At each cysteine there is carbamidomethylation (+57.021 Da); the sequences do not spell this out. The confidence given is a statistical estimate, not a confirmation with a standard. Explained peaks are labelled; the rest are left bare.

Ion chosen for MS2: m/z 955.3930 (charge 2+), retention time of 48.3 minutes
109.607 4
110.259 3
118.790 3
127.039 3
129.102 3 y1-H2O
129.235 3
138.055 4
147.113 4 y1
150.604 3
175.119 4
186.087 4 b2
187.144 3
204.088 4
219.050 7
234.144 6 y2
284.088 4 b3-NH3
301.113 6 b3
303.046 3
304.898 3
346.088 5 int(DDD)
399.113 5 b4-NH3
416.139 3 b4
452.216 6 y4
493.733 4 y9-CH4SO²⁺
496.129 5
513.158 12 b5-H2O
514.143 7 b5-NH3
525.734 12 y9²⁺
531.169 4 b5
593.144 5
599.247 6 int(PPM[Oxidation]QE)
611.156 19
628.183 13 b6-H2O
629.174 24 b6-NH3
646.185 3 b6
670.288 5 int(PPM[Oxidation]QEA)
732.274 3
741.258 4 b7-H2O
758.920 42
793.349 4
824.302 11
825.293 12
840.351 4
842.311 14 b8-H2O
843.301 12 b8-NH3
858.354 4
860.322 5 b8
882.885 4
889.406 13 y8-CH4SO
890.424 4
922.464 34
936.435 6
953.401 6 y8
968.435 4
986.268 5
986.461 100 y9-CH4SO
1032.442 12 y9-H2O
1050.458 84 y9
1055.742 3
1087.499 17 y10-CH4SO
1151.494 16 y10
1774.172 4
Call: QGDDDDLTPPM[Oxidation]QEAM[Oxidation]SK
Estimated probability: 0.99
Mods: oxidation on M11 and oxidation on M15
Error: -0.1 ppm
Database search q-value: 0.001
Protein: Uric acid-xanthine permease (D9Q98_000238, A0A9D4TZ05)
Species: Chlorella vulgaris
Order taken from the database: Q1-G2, P10-E13, A14-M15

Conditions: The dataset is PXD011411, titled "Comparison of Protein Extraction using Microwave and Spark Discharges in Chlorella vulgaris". The material is from Chlorella vulgaris. The study compares protein extraction from the green alga Chlorella vulgaris by classical microwave treatment and by a self-developed spark discharge (plasma), and looks at protein modifications to judge which method is gentler. Proteins were recovered from the supernatant and the pellet, processed either directly after treatment or after 2 h incubation on ice. The sample: material: whole cells; treatment: spark discharge; extract: pellet; time: directly processed. The digestion used trypsin. The instrument in this experiment was Q Exactive; ions were fragmented by HCD.